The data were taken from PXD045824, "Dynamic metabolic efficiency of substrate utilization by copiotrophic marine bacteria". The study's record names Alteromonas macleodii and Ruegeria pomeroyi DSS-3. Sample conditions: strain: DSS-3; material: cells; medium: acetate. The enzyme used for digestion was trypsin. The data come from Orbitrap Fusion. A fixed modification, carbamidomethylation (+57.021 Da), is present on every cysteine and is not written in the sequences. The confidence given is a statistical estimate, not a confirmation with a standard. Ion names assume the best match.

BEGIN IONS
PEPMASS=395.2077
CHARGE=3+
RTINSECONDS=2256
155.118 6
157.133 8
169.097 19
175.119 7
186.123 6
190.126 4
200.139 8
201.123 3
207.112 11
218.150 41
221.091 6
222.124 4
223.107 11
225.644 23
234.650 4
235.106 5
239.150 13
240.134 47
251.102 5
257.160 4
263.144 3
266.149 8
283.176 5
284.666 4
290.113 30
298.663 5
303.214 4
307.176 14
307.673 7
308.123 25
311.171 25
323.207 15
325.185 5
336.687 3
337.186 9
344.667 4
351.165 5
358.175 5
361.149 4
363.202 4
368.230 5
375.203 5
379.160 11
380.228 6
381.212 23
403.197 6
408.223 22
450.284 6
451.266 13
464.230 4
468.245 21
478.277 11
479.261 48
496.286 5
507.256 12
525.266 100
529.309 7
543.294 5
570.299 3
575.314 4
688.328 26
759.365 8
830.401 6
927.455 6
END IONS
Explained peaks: 525.266 = y5 | 479.261 = b5-NH3 | 240.134 = b2-NH3 | 218.150 = y2 | 290.113 = int. YGS-H2O | 688.328 = y6 | 308.123 = int. YGS | 381.212 = y3 | 408.223 = b4-NH3 | 468.245 = y4 | 169.097 = b3-NH3^2 | 239.150 = b2-H2O | 507.256 = y5-H2O | 478.277 = b5-H2O | 207.112 = int. AY-CO | 223.107 = int. SY-CO | 379.160 = int. AYGS | 337.186 = b3-NH3 | 759.365 = y7 | 200.139 = y2-H2O | 403.197 = int. PAAY | 927.455 = y9 | 221.091 = int. YG | 830.401 = y8 | 251.102 = int. SY | 235.106 = int. AY | 368.230 = int. KPAA | 496.286 = b5 | 257.160 = b2 | 344.667 = y6^2 | 363.202 = y3-H2O | 464.230 = y9^2 | 201.123 = y2-NH3
Rank 1: QKPAAYGSYAK, probability 0.99
Formula: C54H82N14O16
Calculated mass: 1182.6033 Da
Mass error: -1.7 ppm
Share of listed intensity explained: 72%
Bond coverage: 8 of 10
Protein match: Murein endopeptidase (mepA, Q5LWS6)
Residues: 41-51
Protein's organism: Ruegeria pomeroyi
Stretches of unproven order: Q1-K2, A10-K11